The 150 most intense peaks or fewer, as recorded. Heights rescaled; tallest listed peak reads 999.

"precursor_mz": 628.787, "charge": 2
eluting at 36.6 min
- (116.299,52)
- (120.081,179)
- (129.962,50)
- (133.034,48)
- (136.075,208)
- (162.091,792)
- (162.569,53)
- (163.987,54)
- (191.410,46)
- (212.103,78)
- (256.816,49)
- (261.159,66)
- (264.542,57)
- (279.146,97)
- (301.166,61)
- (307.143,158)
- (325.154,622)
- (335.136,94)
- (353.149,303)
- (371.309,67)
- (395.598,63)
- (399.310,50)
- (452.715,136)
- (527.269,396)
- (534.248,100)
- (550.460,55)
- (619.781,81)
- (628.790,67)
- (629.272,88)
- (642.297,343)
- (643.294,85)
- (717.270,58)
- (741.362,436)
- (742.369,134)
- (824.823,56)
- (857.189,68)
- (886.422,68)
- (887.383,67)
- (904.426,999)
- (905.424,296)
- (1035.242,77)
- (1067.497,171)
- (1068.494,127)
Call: (+42.01)-FYYVDHNTR
Match confidence: 99%
Other possibilities: -
Elemental formula: C58H77N15O17
Explained intensity: 79%
Bonds covered: 5 of 8
Order not shown by the fragments: H6-R9
Annotation:
527.269  y4
642.297  y5
741.362  y6
904.426  y7
452.715  y7++
1067.497  y8
534.248  y8++
353.149  b2
886.422  y7-H2O
335.136  b2-H2O
162.091  a1
325.154  a2
619.781  prec-H2O++
628.790  prec++
120.081  imm(F)
136.075  imm(Y)
643.294  y5 isotope
742.369  y6 isotope
905.424  y7 isotope
1068.494  y8 isotope

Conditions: Sample: Homo sapiens. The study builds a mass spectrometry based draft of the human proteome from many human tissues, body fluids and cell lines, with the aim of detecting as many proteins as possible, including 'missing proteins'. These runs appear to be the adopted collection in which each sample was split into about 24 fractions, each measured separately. The protease here was trypsin. Fragmentation used: HCD.